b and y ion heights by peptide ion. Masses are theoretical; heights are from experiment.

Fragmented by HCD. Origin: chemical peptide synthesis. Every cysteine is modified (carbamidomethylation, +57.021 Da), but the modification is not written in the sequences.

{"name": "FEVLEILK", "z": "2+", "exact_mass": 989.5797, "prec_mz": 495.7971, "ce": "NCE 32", "peakList": [[147.113, 10, "y1"], [260.197, 13, "y2"], [277.118, 69, "b2"], [308.207, 1, "y5^2"], [357.742, 1, "y6^2"], [373.281, 12, "y3"], [376.187, 8, "b3"], [489.271, 1, "b4"], [502.324, 13, "y4"], [615.408, 37, "y5"], [618.313, 1, "b5"], [714.476, 100, "y6"], [731.397, 1, "b6"], [843.519, 35, "y7"]]}

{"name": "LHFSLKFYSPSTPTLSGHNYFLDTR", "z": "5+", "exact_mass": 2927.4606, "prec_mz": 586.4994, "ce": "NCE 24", "peakList": [[175.119, 7, "y1"], [251.150, 42, "b2"], [276.167, 71, "y2"], [391.194, 12, "y3"], [398.219, 11, "b3"], [485.251, 4, "b4"], [504.278, 22, "y4"], [507.588, 100, "y13^3"], [518.784, 4, "b8^2"], [533.259, 7, "y8^2"], [536.280, 3, "b14^3"], [541.271, 5, "y14^3"], [561.770, 9, "y9^2"], [562.300, 23, "b9^2"], [598.335, 9, "b5"], [605.286, 45, "y10^2"], [651.346, 27, "y5"], [654.343, 32, "b11^2"], [661.828, 54, "y11^2"], [704.867, 28, "b12^2"], [712.352, 33, "y12^2"], [760.878, 68, "y13^2"], [814.409, 8, "y6"], [815.413, 7, "y21^3"], [928.452, 7, "y7"], [1123.594, 6, "b9"]]}

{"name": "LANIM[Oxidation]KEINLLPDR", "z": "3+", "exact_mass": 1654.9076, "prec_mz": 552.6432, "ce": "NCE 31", "peakList": [[175.119, 29, "y1"], [185.128, 26, "b2"], [194.103, 2, "y3^2"], [250.645, 2, "y4^2"], [290.146, 2, "y2"], [299.171, 14, "b3"], [387.199, 100, "y3"], [500.283, 38, "y4"], [522.281, 7, "b9^2"], [549.319, 7, "y9^2"], [559.291, 5, "b5"], [578.823, 6, "b10^2"], [613.367, 24, "y5"], [622.837, 20, "y10^2"], [679.379, 12, "y11^2"], [727.410, 36, "y6"], [736.401, 36, "y12^2"], [771.919, 18, "y13^2"], [816.428, 10, "b7"], [840.494, 15, "y7"], [929.512, 6, "b8"], [969.536, 13, "y8"], [1043.555, 9, "b9"], [1097.631, 11, "y9"], [1156.639, 6, "b10"]]}

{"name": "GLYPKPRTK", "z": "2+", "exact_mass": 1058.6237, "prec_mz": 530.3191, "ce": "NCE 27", "peakList": [[147.113, 2, "y1"], [171.113, 7, "b2"], [334.176, 14, "b3"], [363.735, 50, "y6^2"], [445.266, 44, "y7^2"], [501.314, 19, "y4"], [501.808, 2, "y8^2"], [629.409, 6, "y5"], [726.462, 100, "y6"], [889.525, 8, "y7"]]}

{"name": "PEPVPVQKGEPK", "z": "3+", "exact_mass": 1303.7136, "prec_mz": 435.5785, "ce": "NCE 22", "peakList": [[147.113, 1, "y1"], [227.103, 44, "b2"], [244.166, 24, "y2"], [279.666, 1, "y5^2"], [324.155, 1, "b3"], [343.695, 1, "y6^2"], [423.224, 9, "b4"], [430.230, 7, "y4"], [441.756, 39, "y8^2"], [491.290, 3, "y9^2"], [520.277, 3, "b5"], [531.285, 18, "b10^2"], [539.816, 100, "y10^2"], [558.325, 5, "y5"], [579.811, 1, "b11^2"], [604.338, 6, "y11^2"], [619.345, 3, "b6"], [686.383, 4, "y6"], [747.404, 2, "b7"], [785.452, 1, "y7"], [882.504, 24, "y8"]]}

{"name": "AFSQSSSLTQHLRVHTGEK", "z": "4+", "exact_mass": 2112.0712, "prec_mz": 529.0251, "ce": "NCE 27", "peakList": [[147.113, 13, "y1"], [219.113, 36, "b2"], [306.145, 7, "b3"], [434.225, 7, "y4"], [502.611, 6, "y13^3"], [531.622, 8, "y14^3"], [538.802, 9, "y9^2"], [560.625, 36, "b15^3"], [560.632, 36, "y15^3"], [602.831, 12, "y10^2"], [603.318, 16, "y16^3"], [632.329, 43, "y17^3"], [653.355, 23, "y11^2"], [670.352, 6, "y6"], [709.897, 10, "y12^2"], [753.413, 23, "y13^2"], [796.929, 28, "y14^2"], [840.434, 100, "b15^2"], [840.445, 100, "y15^2"]]}

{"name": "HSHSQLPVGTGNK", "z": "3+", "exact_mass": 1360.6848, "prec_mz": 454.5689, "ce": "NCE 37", "peakList": [[131.081, 4, "y2^2"], [147.113, 20, "y1"], [181.582, 20, "b3^2"], [225.098, 66, "b2"], [261.156, 16, "y2"], [289.128, 79, "b5^2"], [318.177, 31, "y3"], [336.687, 13, "y7^2"], [345.670, 11, "b6^2"], [362.157, 25, "b3"], [419.225, 26, "y4"], [449.189, 24, "b4"], [476.246, 100, "y5"], [575.315, 41, "y6"], [577.248, 43, "b5"], [672.367, 76, "y7"], [690.332, 19, "b6"]]}

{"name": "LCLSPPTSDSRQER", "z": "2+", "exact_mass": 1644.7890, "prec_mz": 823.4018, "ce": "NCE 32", "peakList": [[175.119, 33, "y1"], [274.122, 54, "b2"], [387.206, 15, "b3"], [432.220, 5, "y3"], [474.238, 11, "b4"], [586.786, 100, "y10^2"], [630.302, 23, "y11^2"], [675.353, 55, "y5"], [686.844, 21, "y12^2"], [766.860, 16, "y13^2"], [971.450, 11, "b9"], [1058.482, 14, "b10"], [1075.513, 10, "y9"], [1172.565, 18, "y10"], [1471.685, 13, "b13"]]}

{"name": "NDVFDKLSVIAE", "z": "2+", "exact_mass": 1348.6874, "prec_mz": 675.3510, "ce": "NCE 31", "peakList": [[148.060, 66, "y1"], [219.098, 100, "y2"], [230.077, 75, "b2"], [329.146, 67, "b3"], [332.182, 8, "y3"], [460.230, 3, "b8^2"], [476.214, 7, "b4"], [509.764, 2, "b9^2"], [719.336, 7, "b6"], [759.461, 4, "y7"], [832.420, 20, "b7"], [874.488, 15, "y8"], [919.452, 25, "b8"], [1018.520, 33, "b9"], [1021.556, 18, "y9"], [1120.625, 4, "y10"], [1131.604, 7, "b10"]]}

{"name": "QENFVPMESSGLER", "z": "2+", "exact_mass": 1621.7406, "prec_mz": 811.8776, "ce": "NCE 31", "peakList": [[175.119, 3, "y1"], [258.108, 6, "b2"], [304.162, 1, "y2"], [372.151, 6, "b3"], [417.246, 1, "y3"], [474.267, 1, "y4"], [503.237, 3, "y9^2"], [519.220, 8, "b4"], [561.299, 1, "y5"], [618.288, 3, "b5"], [648.331, 5, "y6"], [777.374, 3, "y7"], [908.414, 2, "y8"], [1005.467, 100, "y9"], [1104.535, 10, "y10"], [1251.604, 4, "y11"], [1365.647, 7, "y12"], [1494.689, 1, "y13"]]}

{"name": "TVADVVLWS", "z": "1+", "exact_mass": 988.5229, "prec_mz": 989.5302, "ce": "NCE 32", "peakList": [[201.123, 39, "b2"], [272.160, 10, "b3"], [292.129, 16, "y2"], [387.187, 90, "b4"], [405.213, 3, "y3"], [486.256, 100, "b5"], [585.324, 50, "b6"], [698.408, 14, "b7"], [884.488, 12, "b8"]]}